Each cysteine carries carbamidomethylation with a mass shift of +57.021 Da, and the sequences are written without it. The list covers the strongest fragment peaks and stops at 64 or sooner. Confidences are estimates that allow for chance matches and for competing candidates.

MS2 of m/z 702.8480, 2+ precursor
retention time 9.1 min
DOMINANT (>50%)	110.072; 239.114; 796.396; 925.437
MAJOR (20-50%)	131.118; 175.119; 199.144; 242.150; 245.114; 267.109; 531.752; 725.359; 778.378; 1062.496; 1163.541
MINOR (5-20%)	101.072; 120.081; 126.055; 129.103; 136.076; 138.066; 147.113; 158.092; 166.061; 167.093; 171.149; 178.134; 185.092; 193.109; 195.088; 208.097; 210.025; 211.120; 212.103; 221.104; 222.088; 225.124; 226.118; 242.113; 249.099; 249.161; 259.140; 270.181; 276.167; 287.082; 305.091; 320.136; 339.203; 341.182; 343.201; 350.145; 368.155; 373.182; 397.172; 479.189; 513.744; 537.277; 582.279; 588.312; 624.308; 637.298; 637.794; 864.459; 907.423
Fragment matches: y1 = 175.119 | y2 = 276.167 | y4 = 537.277 | y5 = 624.308 | y6 = 725.359 | y7 = 796.396 | y8 = 925.437 | y9 = 1062.496 | y9++ = 531.752 | y10 = 1163.541 | y10++ = 582.279 | b2 = 242.150 | b3 = 343.201 | y1-NH3 = 158.092 | y2-NH3 = 259.140 | y3-NH3 = 373.182 | y7-H2O = 778.378 | y8-H2O = 907.423 | y11-H2O++ = 637.298 | y11-NH3++ = 637.794 | b2-NH3 = 225.124 | internal-TH-CO = 211.120 | internal-TH-H2O = 221.104 | internal-TH = 239.114 | internal-HE-H2O = 249.099 | internal-HE = 267.109 | internal-THE-H2O = 350.145 | internal-THE = 368.155 | immonium Q = 101.072 | immonium H = 110.072 | immonium F = 120.081
Suggested sequence: LQTHEATSFNTR
ID confidence: 99%
Not ruled out: none found
Elemental formula: C59H93N19O21
Monoisotopic mass: 1403.6793 Da
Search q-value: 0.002
Peptide ends: one end was not made by the enzyme

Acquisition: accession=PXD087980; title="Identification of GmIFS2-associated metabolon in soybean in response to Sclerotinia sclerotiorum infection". This sample is of Glycine max origin. The study looks for proteins that associate with soybean isoflavone synthase 2 (GmIFS2) in stems infected with Sclerotinia sclerotiorum, to characterise the isoflavonoid metabolon linked to glyceollin biosynthesis. GmIFS2-YFP transgenic plants were pulled down with anti-GFP beads and compared with wild-type extracts spiked with recombinant YFP, with three biological replicates per group. Sample details: strain: Williams 82; material: stem; genotype: GmIFS2-YFP transgenic; treatment: Sclerotinia sclerotiorum infection; extract: anti-GFP co-immunoprecipitation. Protein cleavage by trypsin. What were the spectra measured on? Q Exactive.